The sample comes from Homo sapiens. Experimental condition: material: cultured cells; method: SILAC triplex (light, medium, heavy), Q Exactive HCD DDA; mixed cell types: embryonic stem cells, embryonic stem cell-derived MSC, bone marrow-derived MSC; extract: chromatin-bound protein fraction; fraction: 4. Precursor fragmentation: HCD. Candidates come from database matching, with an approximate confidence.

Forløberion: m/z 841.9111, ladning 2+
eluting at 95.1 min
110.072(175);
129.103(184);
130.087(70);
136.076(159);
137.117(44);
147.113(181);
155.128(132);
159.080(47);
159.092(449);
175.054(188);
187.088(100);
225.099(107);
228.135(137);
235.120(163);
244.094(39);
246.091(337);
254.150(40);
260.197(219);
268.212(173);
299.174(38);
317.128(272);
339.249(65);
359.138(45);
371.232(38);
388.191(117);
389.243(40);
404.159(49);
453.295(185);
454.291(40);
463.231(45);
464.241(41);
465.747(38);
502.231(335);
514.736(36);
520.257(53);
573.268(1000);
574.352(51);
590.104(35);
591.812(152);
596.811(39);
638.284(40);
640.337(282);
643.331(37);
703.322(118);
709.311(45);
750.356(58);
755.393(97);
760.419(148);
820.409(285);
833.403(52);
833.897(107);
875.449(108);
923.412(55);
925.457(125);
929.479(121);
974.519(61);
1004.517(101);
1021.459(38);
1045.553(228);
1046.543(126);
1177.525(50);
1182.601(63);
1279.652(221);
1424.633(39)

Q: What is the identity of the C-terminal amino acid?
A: It is lysine (K).

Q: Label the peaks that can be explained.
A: 147.113 [y1 +K] | 260.197 [y2 +L] | 389.243 [y3 +E] | 760.419 [y7] | 875.449 [y8 +D] | 974.519 [y9 +V] | 1045.553 [y10 +A] | 1182.601 [y11 +H] | 591.812 [y11(2+)] | 1279.652 [y12 +P] | 640.337 [y12(2+)] | 175.054 [b1 +(+43.01)-M] | 246.091 [b2 +A] | 317.128 [b3 +A] | 404.159 [b4 +S] | 709.311 [b7 +PHA] | 923.412 [b9 +VD] | 129.103 [y1-H2O] | 130.087 [y1-NH3] | 371.232 [y3-H2O] | 833.403 [precursor-NH3(2+)] | 520.257 [internal-PHAVD] | 110.072 [immonium H]

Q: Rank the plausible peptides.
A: (+43.01)-MAASPHAVDGNTVELK [99%]

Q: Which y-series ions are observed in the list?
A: y1, y2, y3, y7, y8, y9, y10, y11 and y12.

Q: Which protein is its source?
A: Heterogeneous nuclear ribonucleoprotein A0 (HNRNPA0, Q13151), residues 65 to 80.

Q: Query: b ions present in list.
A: b1, b2, b3, b4, b7 and b9.

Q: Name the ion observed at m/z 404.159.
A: The peak at m/z 404.159 is assigned to b4, which represents the first 4 residues (MAAS), charge 1+.